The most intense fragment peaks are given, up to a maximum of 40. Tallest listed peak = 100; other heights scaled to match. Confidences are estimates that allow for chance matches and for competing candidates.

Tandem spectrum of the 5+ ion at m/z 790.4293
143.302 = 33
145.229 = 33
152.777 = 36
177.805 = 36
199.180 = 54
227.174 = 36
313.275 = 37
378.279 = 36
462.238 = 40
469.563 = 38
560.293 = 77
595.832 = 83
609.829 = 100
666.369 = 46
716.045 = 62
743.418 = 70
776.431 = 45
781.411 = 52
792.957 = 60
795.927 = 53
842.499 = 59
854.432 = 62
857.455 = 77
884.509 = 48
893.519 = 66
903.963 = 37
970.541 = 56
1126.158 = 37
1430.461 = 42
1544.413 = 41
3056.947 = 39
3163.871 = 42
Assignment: KLLEEQGIFLRASVVTASSGSALQYDTLISLMEHLK
Est. probability: 60%
Alternative assignments: other 40%
Precursor neutral mass: 3947.110 Da
Annotation: y7 = 857.46 | y8 = 970.54 | y13^2 = 795.93 | b13^2 = 743.42 | b14^2 = 792.96 | b15^2 = 842.50 | b7-NH3 = 781.41 | b8-H2O = 893.52 | b16-NH3^2 = 884.51

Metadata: Protein cleavage by trypsin. Spectra were acquired by HCD fragmentation; the instrument was Orbitrap Exploris 480.